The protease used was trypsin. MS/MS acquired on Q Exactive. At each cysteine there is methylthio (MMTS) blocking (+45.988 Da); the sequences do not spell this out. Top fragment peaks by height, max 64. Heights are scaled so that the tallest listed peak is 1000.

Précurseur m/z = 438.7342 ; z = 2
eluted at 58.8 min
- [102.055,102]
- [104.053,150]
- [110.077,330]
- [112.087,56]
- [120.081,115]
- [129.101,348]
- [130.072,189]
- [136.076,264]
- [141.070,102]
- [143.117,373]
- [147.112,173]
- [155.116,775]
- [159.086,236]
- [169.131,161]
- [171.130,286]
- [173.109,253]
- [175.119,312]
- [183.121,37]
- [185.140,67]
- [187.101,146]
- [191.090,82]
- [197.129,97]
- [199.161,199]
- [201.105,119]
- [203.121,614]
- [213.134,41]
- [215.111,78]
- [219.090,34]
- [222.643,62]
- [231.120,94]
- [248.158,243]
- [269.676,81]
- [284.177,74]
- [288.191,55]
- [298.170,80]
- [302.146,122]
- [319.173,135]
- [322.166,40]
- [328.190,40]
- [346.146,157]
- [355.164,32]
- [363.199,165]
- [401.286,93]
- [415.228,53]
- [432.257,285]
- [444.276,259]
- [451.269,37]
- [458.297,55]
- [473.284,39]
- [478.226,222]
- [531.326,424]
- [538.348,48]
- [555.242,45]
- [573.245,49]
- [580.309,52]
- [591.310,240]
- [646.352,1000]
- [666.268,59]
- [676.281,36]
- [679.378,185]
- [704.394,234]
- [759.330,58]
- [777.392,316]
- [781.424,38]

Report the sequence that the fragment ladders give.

Converting the precursor at m/z 438.7342 (2+) to neutral mass gives 875.454 Da.

In the y series, reading runs from the C-terminus and begins at water plus a proton (19.018):
y1 175.119: +156.101 = R
y3 319.173: +144.054 = perhaps G + S (order unknown)
y4 432.257: +113.084 = L/I
y5 531.326: +99.069 = V
y6 646.352: +115.026 = D
y7 777.392: +131.040 = M
Delta mass, final y ion to intact peptide (MH+): 99.07 = V

Putting the steps together: VMDVL<gap 144.054>R. This is not a full sequence. L is written for L/I.

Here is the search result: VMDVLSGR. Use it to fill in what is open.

144.054 = SG (calculated 144.053)
Whole peptide: calculated 875.453 Da, measured 875.454.

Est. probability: 0.99
Peak annotations:
* 646.352 = y6
* 203.121 = a2
* 531.326 = y5
* 777.392 = y7
* 175.119 = y1
* 432.257 = y4
* 346.146 = b3
* 104.053 = Imm-M
* 319.173 = y3
* 302.146 = y3-NH3
* 112.087 = Imm-R-NH3
* 415.228 = y4-NH3
* 328.190 = int DVL